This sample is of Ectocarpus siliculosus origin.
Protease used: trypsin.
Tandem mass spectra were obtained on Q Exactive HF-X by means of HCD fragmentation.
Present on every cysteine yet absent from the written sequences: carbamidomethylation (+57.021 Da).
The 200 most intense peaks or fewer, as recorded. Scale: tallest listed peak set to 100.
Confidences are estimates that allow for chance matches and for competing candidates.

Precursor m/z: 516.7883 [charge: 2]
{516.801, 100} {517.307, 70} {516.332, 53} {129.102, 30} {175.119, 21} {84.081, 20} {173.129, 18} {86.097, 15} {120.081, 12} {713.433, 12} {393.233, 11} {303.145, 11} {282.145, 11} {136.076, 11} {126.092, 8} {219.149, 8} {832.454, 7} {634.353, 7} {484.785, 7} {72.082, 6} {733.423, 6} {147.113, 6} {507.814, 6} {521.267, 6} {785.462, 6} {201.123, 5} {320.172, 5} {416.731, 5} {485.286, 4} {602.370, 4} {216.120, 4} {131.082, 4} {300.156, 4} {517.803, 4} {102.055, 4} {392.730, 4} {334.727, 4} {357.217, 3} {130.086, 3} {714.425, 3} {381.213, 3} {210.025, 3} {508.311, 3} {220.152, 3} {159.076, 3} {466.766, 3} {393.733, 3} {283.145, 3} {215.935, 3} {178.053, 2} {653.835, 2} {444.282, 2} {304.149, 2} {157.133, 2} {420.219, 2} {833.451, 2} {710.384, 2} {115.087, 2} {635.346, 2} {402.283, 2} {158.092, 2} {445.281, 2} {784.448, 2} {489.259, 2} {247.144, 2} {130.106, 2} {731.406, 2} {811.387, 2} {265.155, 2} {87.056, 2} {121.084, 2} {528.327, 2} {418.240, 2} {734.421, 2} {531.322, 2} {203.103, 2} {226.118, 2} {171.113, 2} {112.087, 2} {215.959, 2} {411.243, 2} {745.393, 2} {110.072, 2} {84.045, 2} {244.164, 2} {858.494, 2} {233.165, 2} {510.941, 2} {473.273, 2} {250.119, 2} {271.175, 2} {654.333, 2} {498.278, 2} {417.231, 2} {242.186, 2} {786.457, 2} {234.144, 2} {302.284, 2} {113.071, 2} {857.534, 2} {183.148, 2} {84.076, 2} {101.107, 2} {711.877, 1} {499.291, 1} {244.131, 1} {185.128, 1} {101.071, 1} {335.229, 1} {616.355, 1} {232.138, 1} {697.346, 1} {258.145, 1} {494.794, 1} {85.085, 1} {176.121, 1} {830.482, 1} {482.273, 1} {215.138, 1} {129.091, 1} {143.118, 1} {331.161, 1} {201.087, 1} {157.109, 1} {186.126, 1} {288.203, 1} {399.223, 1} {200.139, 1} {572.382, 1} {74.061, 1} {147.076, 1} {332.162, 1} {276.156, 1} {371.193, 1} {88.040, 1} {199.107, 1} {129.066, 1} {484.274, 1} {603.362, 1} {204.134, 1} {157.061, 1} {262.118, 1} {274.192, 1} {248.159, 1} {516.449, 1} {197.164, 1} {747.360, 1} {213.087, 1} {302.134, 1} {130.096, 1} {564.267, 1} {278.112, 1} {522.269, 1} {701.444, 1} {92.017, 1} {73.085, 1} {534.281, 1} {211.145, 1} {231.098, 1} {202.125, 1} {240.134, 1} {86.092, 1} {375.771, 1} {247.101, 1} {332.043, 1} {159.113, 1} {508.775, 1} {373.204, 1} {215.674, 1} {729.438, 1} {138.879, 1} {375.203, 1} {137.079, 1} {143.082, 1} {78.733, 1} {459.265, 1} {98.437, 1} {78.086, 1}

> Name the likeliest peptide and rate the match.
SITEALKDR (99%)

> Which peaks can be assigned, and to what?
imm T 74.06
imm E-H2O 84.05
imm K-NH3 84.08
imm K-NH3 iso1 85.09
imm L/I 86.10
imm D 88.04
imm K 101.11
imm E 102.06
imm R-NH3 112.09
y1-H2O 157.11
y1-NH3 158.09
a2 173.13
y1 175.12
y1 iso1 176.12
b2 201.12
b2 iso1 202.13
int. TEA 302.13
int. LKD 357.22
y7 2+ 416.73
y7 2+ iso1 417.23
y3 418.24
y8 2+ 473.27
y4 531.32
y6 731.41
y7 832.45
y7 iso1 833.45

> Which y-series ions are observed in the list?
y1, y3, y4, y6, y7 and y8.

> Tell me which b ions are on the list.
b2.

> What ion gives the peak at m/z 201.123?
The ion observed at m/z 201.123 is b2. It represents the first 2 residues (SI), charge 1+.

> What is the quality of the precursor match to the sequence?
The calculated m/z comes out at 516.7878, for an error of +0.9 ppm.